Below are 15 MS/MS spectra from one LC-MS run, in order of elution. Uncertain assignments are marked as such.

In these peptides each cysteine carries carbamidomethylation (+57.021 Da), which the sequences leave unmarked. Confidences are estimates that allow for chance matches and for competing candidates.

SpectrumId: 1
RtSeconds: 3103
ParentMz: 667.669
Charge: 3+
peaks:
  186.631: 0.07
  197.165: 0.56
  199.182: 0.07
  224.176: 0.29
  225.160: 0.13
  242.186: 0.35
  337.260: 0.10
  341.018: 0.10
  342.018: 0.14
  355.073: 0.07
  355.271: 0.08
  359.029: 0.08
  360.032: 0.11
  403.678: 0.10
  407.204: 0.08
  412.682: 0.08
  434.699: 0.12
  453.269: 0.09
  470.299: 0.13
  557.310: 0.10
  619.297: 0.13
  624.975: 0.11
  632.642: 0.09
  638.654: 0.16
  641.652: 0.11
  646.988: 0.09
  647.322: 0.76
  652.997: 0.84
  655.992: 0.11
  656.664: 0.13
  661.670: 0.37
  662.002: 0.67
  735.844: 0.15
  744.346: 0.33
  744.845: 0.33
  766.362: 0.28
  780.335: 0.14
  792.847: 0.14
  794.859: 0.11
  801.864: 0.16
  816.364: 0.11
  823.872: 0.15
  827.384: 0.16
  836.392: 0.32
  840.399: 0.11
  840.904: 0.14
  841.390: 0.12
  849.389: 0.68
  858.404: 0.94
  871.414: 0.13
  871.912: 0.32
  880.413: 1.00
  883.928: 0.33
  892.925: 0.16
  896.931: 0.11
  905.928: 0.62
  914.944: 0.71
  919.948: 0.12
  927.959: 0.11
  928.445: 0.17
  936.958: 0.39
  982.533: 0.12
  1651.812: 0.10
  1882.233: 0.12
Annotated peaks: 557.310 y5 | 766.362 y14^2+ | 823.872 y15^2+ | 880.413 y16^2+ | 936.958 y17^2+ | 624.975 y17^3+ | 242.186 b2 | 355.271 b3 | 470.299 b4 | 927.959 b17^2+ | 407.204 y8-NH3^2+ | 871.414 y16-H2O^2+ | 871.912 y16-NH3^2+ | 928.445 y17-NH3^2+ | 224.176 b2-H2O | 225.160 b2-NH3 | 337.260 b3-H2O | 453.269 b4-NH3 | 661.670 p-H2O^3+ | 662.002 p-NH3^3+
Call: KLLDGTYKVDTATPANQK and a calcium ion in place of two protons (+37.947 Da), position not fixed by the fragments
ID confidence: 0.40
Alternatives: none close

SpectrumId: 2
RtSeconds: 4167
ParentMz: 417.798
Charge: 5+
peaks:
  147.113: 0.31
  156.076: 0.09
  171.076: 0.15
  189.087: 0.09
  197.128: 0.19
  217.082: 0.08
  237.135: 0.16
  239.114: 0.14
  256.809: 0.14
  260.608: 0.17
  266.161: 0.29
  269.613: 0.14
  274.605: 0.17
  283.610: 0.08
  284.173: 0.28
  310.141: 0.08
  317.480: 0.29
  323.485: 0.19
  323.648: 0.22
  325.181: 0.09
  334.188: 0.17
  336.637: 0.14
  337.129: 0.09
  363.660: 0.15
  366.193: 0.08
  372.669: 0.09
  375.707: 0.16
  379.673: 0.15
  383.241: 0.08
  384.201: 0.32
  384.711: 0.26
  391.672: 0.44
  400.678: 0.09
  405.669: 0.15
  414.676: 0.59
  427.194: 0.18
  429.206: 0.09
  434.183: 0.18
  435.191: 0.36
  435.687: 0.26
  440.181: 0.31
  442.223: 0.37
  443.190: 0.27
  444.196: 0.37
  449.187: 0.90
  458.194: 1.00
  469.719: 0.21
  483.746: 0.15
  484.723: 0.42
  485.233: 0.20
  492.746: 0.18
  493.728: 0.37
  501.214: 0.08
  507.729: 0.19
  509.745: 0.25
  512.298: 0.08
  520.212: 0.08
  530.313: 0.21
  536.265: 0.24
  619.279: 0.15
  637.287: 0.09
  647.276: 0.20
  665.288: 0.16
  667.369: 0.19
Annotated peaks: 147.113 y1 | 284.173 y2 | 383.241 y3 | 530.313 y4 | 667.369 y5 | 334.188 y5^2+ | 384.711 y6^2+ | 256.809 y6^3+ | 442.223 y7^2+ | 492.746 y8^2+ | 536.265 y9^2+ | 665.288 b6 | 266.161 y2-H2O | 512.298 y4-H2O | 375.707 y6-H2O^2+ | 483.746 y8-H2O^2+ | 647.276 b6-H2O | 637.287 a6 | 384.201 int. HFV
Call: ELGVEVYSVSTDTHFVHK and a calcium ion in place of two protons (+37.947 Da), position not fixed by the fragments
ID confidence: 0.90
Alternatives: none close

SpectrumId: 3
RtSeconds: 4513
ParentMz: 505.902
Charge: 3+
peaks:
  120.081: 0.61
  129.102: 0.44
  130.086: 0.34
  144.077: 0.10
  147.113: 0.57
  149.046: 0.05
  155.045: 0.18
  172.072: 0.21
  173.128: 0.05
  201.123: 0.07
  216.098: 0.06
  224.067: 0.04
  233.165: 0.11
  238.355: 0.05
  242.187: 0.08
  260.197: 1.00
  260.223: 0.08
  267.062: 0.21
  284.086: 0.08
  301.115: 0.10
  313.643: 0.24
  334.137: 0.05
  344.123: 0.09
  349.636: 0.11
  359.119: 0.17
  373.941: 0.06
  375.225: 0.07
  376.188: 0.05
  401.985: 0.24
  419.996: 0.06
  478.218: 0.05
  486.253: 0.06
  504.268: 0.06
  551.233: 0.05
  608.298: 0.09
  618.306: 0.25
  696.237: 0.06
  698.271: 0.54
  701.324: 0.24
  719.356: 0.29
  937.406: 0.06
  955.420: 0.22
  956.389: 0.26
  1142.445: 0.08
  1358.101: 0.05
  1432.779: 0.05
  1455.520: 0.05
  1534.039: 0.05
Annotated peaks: 147.113 y1 | 260.197 y2 | 375.225 y3 | 504.268 y4 | 618.306 y5 | 719.356 y6 | 955.420 y8 | 478.218 y8^2+ | 608.298 y10^2+ | 701.324 y12^2+ | 172.072 b2 | 301.115 b3 | 698.271 b6 | 129.102 y1-H2O | 130.086 y1-NH3 | 242.187 y2-H2O | 486.253 y4-H2O | 937.406 y8-H2O | 155.045 b2-NH3 | 284.086 b3-NH3 | 144.077 a2 | 173.128 int. VT-CO | 201.123 int. VT | 216.098 int. TN | 334.137 int. GEF | 359.119 int. NED | 120.081 immonium F
Call: NGEFIDVTNEDLK plus a sodium ion in place of a proton (+21.982 Da), site not determined
ID confidence: 0.90
Alternatives: none close

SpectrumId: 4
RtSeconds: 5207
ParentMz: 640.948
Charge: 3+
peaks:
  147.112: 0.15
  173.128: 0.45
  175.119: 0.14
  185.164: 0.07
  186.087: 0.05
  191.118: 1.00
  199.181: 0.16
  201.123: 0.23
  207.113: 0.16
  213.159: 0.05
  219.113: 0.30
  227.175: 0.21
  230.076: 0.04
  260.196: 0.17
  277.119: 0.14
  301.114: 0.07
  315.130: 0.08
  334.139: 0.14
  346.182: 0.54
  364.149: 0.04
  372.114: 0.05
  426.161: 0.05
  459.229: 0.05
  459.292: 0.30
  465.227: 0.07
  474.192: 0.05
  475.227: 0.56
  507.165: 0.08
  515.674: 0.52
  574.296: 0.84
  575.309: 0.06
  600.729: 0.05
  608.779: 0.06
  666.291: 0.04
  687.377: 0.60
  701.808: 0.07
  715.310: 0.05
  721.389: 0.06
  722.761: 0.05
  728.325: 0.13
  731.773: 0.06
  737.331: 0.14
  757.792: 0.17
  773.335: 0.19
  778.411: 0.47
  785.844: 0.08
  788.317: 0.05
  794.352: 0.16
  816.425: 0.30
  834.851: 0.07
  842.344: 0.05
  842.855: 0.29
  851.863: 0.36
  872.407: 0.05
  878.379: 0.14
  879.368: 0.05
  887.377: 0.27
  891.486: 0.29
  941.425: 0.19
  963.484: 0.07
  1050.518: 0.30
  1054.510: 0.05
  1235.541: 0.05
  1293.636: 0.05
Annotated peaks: 147.112 y1 | 260.196 y2 | 459.292 y4 | 721.389 y6 | 778.411 y7 | 891.486 y8 | 608.779 y11^2+ | 666.291 y12^2+ | 701.808 y13^2+ | 737.331 y14^2+ | 794.352 y15^2+ | 851.863 y16^2+ | 887.377 y17^2+ | 219.113 b2 | 334.139 b3 | 728.325 y14-H2O^2+ | 785.844 y15-NH3^2+ | 842.855 y16-H2O^2+ | 878.379 y17-H2O^2+ | 788.317 b8-H2O | 191.118 a2 | 301.114 int. ADN | 315.130 int. DAQ
Call: FADNAADTADIGFDAQLK plus a calcium ion in place of two protons (+37.947 Da), site not determined
ID confidence: 0.90
Alternatives: none close

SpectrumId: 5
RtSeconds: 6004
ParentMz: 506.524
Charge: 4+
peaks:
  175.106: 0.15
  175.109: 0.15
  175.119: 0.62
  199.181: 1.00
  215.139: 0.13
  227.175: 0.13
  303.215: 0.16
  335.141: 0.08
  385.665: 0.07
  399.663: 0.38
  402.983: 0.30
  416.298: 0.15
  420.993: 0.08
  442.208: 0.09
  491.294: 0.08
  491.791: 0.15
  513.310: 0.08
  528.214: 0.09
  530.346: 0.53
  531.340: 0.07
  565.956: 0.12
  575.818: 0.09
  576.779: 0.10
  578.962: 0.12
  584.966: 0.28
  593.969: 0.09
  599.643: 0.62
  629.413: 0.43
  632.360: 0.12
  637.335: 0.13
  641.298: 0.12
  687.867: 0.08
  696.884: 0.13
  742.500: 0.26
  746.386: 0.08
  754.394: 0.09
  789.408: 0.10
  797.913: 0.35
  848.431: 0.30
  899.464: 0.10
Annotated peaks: 175.119 y1 | 303.215 y2 | 416.298 y3 | 530.346 y4 | 629.413 y5 | 742.500 y6 | 575.818 y9^2+ | 632.360 y10^2+ | 696.884 y11^2+ | 754.394 y12^2+ | 797.913 y13^2+ | 848.431 y14^2+ | 565.956 y14^3+ | 599.643 y15^3+ | 637.335 y16^3+ | 227.175 b2 | 513.310 y4-NH3 | 687.867 y11-H2O^2+ | 789.408 y13-NH3^2+ | 199.181 a2 | 215.139 int. IT
Call: IITTSDEILQELVNLKR with a calcium ion in place of two protons (+37.947 Da); the site is not settled
ID confidence: 0.90
Alternatives: none close

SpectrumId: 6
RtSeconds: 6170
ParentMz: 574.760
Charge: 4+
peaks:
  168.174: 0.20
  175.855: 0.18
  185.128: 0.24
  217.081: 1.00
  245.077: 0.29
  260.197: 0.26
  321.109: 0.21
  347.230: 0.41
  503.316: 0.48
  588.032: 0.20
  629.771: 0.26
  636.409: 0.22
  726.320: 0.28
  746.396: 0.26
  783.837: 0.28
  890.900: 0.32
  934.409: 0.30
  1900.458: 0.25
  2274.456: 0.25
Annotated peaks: 260.197 y2 | 347.230 y3 | 503.316 y5 | 746.396 y7 | 726.320 y12^2+ | 783.837 y13^2+ | 890.900 y15^2+ | 934.409 y16^2+ | 185.128 b2 | 217.081 int. ES | 245.077 int. DE
Call: AIDESTIDEFVYENEGVSLK with a calcium ion in place of two protons (+37.947 Da) (unlocalised)
ID confidence: 0.40
Alternatives: none close

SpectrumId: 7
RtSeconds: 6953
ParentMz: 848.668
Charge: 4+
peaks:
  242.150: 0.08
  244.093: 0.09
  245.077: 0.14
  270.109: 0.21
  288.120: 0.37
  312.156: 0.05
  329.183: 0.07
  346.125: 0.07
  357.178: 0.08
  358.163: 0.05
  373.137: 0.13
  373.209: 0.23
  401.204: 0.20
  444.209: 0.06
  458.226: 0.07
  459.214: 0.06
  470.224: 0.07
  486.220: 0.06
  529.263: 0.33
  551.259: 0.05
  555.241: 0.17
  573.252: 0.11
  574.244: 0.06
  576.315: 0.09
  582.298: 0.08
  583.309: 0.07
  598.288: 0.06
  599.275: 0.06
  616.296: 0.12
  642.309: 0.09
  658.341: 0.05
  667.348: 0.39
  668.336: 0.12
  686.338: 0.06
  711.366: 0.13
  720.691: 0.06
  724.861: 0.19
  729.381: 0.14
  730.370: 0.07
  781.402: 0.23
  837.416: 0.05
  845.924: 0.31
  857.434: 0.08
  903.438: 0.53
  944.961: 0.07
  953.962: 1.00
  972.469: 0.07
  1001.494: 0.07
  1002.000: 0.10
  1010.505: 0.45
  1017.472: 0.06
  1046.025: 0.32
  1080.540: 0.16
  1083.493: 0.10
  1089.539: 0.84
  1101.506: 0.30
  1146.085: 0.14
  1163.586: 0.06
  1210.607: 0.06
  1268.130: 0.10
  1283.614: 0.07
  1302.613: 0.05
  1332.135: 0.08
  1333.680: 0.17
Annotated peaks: 576.315 y5 | 1163.586 y10 | 582.298 y10^2+ | 1333.680 y12 | 667.348 y12^2+ | 724.861 y13^2+ | 781.402 y14^2+ | 845.924 y15^2+ | 903.438 y16^2+ | 953.962 y17^2+ | 1010.505 y18^2+ | 1046.025 y19^2+ | 1089.539 y20^2+ | 1146.085 y21^2+ | 1210.607 y22^2+ | 1268.130 y23^2+ | 1332.135 y24^2+ | 288.120 b3 | 401.204 b4 | 529.263 b5 | 616.296 b6 | 729.381 b7 | 857.434 b8 | 972.469 b9 | 1101.506 b10 | 658.341 y12-H2O^2+ | 837.416 y15-NH3^2+ | 944.961 y17-H2O^2+ | 1001.494 y18-H2O^2+ | 1002.000 y18-NH3^2+ | 1080.540 y20-H2O^2+ | 270.109 b3-H2O | 598.288 b6-H2O | 599.275 b6-NH3 | 711.366 b7-H2O | 1083.493 b10-H2O | 1283.614 b12-H2O | 373.209 a4 | 242.150 int. LQ | 244.093 int. QD | 245.077 int. DE | 329.183 int. LQS | 346.125 int. TDE | 357.178 int. DLQ | 358.163 int. DEI | 373.137 int. QDE | 444.209 int. DLQS | 458.226 int. TDLQ | 486.220 int. IQDE
Call: ATDLQSIQDEISALTDEIDGISNRTEFN[-17.0265]GKK
ID confidence: 0.55
Alternatives: ATDLQSIQDEISALTDEIDGISN[-17.0265]RTEFNGKK - 0.15

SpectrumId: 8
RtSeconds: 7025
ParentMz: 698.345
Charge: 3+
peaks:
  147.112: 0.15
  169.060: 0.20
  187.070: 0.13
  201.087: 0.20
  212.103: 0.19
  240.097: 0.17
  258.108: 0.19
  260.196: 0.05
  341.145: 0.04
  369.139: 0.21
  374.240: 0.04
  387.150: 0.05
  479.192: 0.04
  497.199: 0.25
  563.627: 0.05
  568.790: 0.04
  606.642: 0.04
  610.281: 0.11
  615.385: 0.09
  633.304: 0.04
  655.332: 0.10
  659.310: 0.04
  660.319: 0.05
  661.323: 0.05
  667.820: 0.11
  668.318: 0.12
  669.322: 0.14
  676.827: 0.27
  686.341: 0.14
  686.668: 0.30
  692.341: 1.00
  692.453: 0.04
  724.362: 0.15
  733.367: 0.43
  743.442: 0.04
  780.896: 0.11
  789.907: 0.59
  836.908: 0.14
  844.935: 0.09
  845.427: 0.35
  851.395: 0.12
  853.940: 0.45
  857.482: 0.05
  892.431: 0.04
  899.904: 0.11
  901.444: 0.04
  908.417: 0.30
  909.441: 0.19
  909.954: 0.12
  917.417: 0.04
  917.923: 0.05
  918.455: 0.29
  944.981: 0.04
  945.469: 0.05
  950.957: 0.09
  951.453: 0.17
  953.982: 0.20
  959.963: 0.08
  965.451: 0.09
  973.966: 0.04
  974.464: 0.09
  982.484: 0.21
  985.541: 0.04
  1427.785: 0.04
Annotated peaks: 147.112 y1 | 260.196 y2 | 374.240 y3 | 615.385 y5 | 743.442 y6 | 857.482 y7 | 985.541 y8 | 633.304 y10^2+ | 676.827 y11^2+ | 733.367 y12^2+ | 789.907 y13^2+ | 853.940 y14^2+ | 918.455 y15^2+ | 953.982 y16^2+ | 982.484 y17^2+ | 655.332 y17^3+ | 187.070 b2 | 258.108 b3 | 387.150 b4 | 667.820 y11-H2O^2+ | 668.318 y11-NH3^2+ | 780.896 y13-H2O^2+ | 844.935 y14-H2O^2+ | 845.427 y14-NH3^2+ | 909.954 y15-NH3^2+ | 944.981 y16-H2O^2+ | 945.469 y16-NH3^2+ | 973.966 y17-NH3^2+ | 169.060 b2-H2O | 240.097 b3-H2O | 369.139 b4-H2O | 497.199 b5-H2O | 610.281 b6-H2O | 692.341 p-H2O^3+ | 201.087 int. AE
Call: EGAEQIISEIQNQLQNLK with a calcium ion in place of two protons (+37.947 Da); the site is not settled
ID confidence: 0.90
Alternatives: none close

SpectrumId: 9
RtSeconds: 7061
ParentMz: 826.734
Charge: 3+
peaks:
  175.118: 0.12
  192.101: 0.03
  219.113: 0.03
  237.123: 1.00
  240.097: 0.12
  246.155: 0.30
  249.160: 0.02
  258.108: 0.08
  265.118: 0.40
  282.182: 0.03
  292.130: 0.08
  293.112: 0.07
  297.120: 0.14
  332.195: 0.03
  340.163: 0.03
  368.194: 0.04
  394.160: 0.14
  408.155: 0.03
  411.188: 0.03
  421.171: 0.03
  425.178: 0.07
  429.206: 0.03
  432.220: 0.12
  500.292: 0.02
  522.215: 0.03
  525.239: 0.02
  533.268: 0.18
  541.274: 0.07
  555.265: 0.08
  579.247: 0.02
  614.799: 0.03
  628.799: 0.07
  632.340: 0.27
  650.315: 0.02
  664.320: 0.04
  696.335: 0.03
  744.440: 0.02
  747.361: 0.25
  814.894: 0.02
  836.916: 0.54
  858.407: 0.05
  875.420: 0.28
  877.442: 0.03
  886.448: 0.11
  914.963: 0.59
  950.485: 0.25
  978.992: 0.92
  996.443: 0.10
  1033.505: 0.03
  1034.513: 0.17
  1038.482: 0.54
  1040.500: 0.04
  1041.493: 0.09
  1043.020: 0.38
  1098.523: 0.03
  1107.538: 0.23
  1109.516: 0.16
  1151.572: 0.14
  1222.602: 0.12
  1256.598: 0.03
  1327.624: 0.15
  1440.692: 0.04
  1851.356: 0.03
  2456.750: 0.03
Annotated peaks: no assignments
Call: no peptide assigned

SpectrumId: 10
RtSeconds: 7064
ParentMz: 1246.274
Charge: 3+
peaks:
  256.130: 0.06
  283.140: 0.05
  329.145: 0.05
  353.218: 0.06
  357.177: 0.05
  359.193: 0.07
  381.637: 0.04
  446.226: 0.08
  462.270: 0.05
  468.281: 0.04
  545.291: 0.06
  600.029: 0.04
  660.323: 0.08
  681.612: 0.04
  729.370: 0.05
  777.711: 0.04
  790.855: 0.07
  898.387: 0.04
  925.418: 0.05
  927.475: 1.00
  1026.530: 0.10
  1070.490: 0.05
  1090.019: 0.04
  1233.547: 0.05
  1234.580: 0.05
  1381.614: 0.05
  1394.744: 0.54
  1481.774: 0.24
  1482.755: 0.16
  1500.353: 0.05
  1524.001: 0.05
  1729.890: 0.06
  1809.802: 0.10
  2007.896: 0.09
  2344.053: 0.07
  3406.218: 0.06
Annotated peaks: 359.193 y3 | 446.226 y4 | 545.291 y5 | 660.323 y6 | 927.475 y9 | 1026.530 y10 | 1394.744 y14 | 1481.774 y15 | 1729.890 y17 | 729.370 b6 | 1070.490 b9 | 1233.547 b10 | 790.855 b13^2+ | 2007.896 b17 | 256.130 int. PGT | 329.145 int. EQA | 357.177 int. VEQ | 468.281 int. PGTLV
Call: MVLDRNPEN[+0.9840]YFAEVEQATFSPGTLVPGIDVSPDK
ID confidence: 0.80
Alternatives: MVLDRN[+0.9840]PENYFAEVEQATFSPGTLVPGIDVSPDK - 0.05

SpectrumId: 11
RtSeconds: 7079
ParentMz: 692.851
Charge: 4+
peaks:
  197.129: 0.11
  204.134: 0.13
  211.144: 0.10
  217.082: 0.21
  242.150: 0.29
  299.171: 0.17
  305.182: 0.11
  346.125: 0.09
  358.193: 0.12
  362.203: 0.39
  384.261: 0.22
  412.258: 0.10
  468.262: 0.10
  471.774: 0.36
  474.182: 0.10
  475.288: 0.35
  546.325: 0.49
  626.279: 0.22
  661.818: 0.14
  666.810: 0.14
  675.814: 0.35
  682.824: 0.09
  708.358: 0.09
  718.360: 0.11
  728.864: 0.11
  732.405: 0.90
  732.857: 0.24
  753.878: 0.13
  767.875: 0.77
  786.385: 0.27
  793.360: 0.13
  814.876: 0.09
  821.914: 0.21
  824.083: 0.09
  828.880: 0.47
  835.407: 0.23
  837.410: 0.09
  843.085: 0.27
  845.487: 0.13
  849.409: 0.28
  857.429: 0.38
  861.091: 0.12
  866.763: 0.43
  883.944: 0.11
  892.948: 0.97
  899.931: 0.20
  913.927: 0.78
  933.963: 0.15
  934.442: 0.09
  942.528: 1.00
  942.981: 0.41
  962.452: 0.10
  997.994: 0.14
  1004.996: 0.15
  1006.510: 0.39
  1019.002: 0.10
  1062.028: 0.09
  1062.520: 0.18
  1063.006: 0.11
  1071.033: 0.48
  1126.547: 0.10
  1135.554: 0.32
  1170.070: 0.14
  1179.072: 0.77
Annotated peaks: 204.134 y2 | 305.182 y3 | 362.203 y4 | 475.288 y5 | 546.325 y6 | 732.405 y7 | 845.487 y8 | 471.774 y9^2+ | 728.864 y13^2+ | 821.914 y15^2+ | 857.429 y16^2+ | 892.948 y17^2+ | 1006.510 y19^2+ | 1071.033 y20^2+ | 1135.554 y21^2+ | 1179.072 y22^2+ | 242.150 b3 | 299.171 b4 | 412.258 b5 | 358.193 y7-NH3^2+ | 883.944 y17-H2O^2+ | 933.963 y18-NH3^2+ | 997.994 y19-NH3^2+ | 1062.028 y20-H2O^2+ | 1062.520 y20-NH3^2+ | 1126.547 y21-H2O^2+ | 1170.070 y22-H2O^2+ | 384.261 a5 | 211.144 int. PI | 217.082 int. SE | 346.125 int. SEE | 468.262 int. PIWA | 474.182 int. SEEQ
Call: GLAGLSEEQVAASVIAYEPIWAIGTGK with a calcium ion in place of two protons (+37.947 Da) (unlocalised)
ID confidence: 0.90
Alternatives: none close

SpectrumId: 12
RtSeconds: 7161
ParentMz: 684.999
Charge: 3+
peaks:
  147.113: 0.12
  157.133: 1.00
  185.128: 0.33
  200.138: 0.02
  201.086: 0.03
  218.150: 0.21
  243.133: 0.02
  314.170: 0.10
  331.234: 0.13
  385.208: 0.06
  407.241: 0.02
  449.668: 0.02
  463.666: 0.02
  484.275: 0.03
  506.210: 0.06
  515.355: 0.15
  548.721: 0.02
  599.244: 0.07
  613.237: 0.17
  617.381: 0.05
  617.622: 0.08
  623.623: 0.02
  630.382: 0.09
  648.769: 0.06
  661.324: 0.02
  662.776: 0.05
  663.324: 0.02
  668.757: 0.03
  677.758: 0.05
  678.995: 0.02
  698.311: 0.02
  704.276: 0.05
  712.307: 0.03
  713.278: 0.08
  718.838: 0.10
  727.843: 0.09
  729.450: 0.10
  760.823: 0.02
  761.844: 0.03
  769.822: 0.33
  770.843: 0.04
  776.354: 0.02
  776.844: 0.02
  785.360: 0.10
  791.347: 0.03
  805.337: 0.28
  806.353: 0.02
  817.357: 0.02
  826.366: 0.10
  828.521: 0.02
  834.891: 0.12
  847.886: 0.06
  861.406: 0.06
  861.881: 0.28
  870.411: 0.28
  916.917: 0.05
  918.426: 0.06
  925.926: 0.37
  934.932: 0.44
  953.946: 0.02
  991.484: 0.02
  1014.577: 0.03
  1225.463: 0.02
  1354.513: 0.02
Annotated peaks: no assignments
Call: no confident match

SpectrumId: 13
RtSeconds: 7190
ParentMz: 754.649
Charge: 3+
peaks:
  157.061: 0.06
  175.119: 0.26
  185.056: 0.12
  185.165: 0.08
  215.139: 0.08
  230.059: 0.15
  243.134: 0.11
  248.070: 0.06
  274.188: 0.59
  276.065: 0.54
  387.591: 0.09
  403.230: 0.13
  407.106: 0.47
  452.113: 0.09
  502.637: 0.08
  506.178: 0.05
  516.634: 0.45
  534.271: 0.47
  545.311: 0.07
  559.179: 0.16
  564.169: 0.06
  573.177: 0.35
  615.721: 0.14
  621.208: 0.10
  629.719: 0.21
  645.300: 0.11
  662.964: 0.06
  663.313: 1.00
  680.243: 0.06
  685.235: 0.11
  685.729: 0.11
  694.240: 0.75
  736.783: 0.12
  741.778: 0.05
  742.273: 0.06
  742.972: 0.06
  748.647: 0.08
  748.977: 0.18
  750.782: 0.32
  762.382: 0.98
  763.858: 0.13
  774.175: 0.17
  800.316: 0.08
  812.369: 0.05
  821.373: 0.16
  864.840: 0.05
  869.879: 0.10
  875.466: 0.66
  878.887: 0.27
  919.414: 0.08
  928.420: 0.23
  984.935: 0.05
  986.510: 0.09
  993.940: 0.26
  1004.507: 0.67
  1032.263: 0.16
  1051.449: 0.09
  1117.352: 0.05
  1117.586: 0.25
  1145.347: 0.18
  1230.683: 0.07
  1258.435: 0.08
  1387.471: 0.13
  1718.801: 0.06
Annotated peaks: 175.119 y1 | 274.188 y2 | 403.230 y3 | 534.271 y4 | 663.313 y5 | 762.382 y6 | 875.466 y7 | 1004.507 y8 | 1117.586 y9 | 1230.683 y10 | 821.373 y13^2+ | 878.887 y14^2+ | 928.420 y15^2+ | 993.940 y16^2+ | 662.964 y16^3+ | 1051.449 y17^2+ | 276.065 b2 | 407.106 b3 | 506.178 b4 | 621.208 b5 | 774.175 b6 | 1032.263 b8 | 1145.347 b9 | 1258.435 b10 | 1387.471 b11 | 645.300 y5-H2O | 812.369 y13-H2O^2+ | 869.879 y14-H2O^2+ | 919.414 y15-H2O^2+ | 984.935 y16-H2O^2+ | 248.070 a2 | 1117.352 a9 | 748.647 p-H2O^3+ | 748.977 p-NH3^3+ | 215.139 int. EL-CO | 243.134 int. EL
Call: CDMVDDEELLELVEMEVR with a calcium ion in place of two protons (+37.947 Da); the site is not settled
ID confidence: 0.90
Alternatives: none close

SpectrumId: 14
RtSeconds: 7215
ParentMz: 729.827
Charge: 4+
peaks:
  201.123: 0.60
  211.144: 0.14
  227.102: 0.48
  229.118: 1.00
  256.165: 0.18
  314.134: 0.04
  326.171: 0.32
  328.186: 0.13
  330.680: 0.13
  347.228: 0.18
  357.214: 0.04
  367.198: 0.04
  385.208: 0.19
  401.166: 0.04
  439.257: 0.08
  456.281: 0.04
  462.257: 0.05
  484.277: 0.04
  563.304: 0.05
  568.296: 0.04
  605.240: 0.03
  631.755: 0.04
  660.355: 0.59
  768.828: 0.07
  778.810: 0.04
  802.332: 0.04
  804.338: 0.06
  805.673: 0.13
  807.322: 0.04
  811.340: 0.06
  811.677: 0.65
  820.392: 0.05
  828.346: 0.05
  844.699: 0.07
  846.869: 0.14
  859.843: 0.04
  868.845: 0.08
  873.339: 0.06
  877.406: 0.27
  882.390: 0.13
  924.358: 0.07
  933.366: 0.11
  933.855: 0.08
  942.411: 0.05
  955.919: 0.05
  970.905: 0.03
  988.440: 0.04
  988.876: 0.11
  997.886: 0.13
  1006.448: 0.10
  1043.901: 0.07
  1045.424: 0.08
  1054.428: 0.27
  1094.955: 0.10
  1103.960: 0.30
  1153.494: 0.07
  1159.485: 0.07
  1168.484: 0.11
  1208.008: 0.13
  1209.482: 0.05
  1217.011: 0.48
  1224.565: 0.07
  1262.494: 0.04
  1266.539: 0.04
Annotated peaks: 347.228 y3 | 462.257 y4 | 563.304 y5 | 660.355 y6 | 330.680 y6^2+ | 820.392 y7 | 877.406 y8 | 1006.448 y9 | 1224.565 y11 | 868.845 y15^2+ | 933.366 y16^2+ | 997.886 y17^2+ | 1054.428 y18^2+ | 1103.960 y19^2+ | 1168.484 y20^2+ | 1217.011 y21^2+ | 1266.539 y22^2+ | 256.165 b3 | 385.208 b4 | 484.277 b5 | 988.440 y9-H2O | 802.332 y14-H2O^2+ | 859.843 y15-H2O^2+ | 924.358 y16-H2O^2+ | 988.876 y17-H2O^2+ | 1045.424 y18-H2O^2+ | 1094.955 y19-H2O^2+ | 1159.485 y20-H2O^2+ | 1208.008 y21-H2O^2+ | 367.198 b4-H2O | 357.214 a4 | 456.281 a5 | 201.123 int. SI | 227.102 int. PE | 229.118 int. VE | 314.134 int. PTD | 326.171 int. EVP | 328.186 int. VVE | 401.166 int. PTDS | 439.257 int. PEVL | 568.296 int. PEVLE
Call: GVVEVPEVLEEDMIDAFEGCPTDSIK + a calcium ion in place of two protons (+37.947 Da) (site open)
ID confidence: 0.90
Alternatives: none close

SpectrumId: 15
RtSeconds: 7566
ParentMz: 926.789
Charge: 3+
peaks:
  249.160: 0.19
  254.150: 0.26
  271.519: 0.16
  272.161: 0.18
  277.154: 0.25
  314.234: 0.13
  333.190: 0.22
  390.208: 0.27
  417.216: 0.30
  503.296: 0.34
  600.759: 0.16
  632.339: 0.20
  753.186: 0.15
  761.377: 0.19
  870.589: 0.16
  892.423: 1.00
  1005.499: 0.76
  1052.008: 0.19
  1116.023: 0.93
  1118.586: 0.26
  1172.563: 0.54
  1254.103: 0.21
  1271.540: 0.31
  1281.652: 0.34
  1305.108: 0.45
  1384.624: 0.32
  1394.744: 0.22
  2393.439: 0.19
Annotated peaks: 333.190 y3 | 390.208 y4 | 503.296 y5 | 632.339 y6 | 761.377 y7 | 892.423 y8 | 1005.499 y9 | 1118.586 y10 | 1281.652 y11 | 1394.744 y12 | 1116.023 y19^2+ | 1172.563 y20^2+ | 1254.103 y21^2+ | 272.161 b3 | 1271.540 b11 | 1384.624 b12 | 254.150 b3-H2O | 417.216 b4-H2O | 249.160 int. YI-CO | 277.154 int. YI
Call: AVTYIEENEEAIIYLIMEELGGTR with a sodium ion in place of a proton (+21.982 Da); the site is not settled
ID confidence: 0.45
Alternatives: AVTYIEENEEAIIYLIMEEIGGTR plus a sodium ion in place of a proton (+21.982 Da), site not determined - 0.45

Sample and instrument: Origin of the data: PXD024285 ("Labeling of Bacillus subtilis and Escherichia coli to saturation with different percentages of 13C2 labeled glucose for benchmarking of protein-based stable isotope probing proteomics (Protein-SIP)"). The study covers Escherichia coli and Bacillus subtilis subsp. subtilis 6051-HGW. Sample conditions: strain: ATCC 6051; material: cells; medium: Bacillus minimal medium with glucose; treatment: glucose-2-13C labeling; dose: 0% 13C2 glucose (natural abundance). Digest: trypsin. Tandem mass spectra were obtained on Q Exactive Plus by means of HCD fragmentation.